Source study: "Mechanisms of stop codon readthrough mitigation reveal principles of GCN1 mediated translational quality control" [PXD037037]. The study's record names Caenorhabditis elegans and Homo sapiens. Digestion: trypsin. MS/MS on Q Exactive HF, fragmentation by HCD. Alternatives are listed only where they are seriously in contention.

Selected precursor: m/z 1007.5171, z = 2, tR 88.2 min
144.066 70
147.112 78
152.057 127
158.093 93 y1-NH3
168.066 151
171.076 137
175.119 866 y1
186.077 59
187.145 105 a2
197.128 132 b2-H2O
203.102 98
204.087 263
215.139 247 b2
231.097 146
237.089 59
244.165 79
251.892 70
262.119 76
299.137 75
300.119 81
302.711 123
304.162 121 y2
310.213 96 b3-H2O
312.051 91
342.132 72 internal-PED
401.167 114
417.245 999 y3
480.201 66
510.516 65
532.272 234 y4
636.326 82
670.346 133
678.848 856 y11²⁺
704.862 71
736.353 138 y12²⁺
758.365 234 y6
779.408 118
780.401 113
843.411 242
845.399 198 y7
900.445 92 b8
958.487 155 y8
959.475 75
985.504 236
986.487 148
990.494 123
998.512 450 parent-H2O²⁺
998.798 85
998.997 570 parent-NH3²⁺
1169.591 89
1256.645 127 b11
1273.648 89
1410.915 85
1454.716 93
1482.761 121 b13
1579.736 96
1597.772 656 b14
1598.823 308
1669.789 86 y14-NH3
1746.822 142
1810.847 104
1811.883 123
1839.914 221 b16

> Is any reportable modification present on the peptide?
No, there is none to report.

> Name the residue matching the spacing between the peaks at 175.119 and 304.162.
Subtraction gives 129.043, which matches the residue mass of glutamate (E) (129.043).

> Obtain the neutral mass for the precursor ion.
2013.020 Da, obtained as 2 × (m/z − 1.00728).

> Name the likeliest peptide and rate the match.
ITITNDQNRLSPEDIER
P(correct): 0.99

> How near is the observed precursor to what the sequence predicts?
The calculated m/z equals 1007.5136; accordingly, the error equals +3.4 ppm.

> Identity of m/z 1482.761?
The peak at m/z 1482.761 comes from b13, that is, the first 13 residues (ITITNDQNRLSPE), charge 1+.

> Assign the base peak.
The signal at m/z 417.245 corresponds to y3, namely the last 3 residues (IER), charge 1+.

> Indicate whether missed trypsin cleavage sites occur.
1 missed, following R9.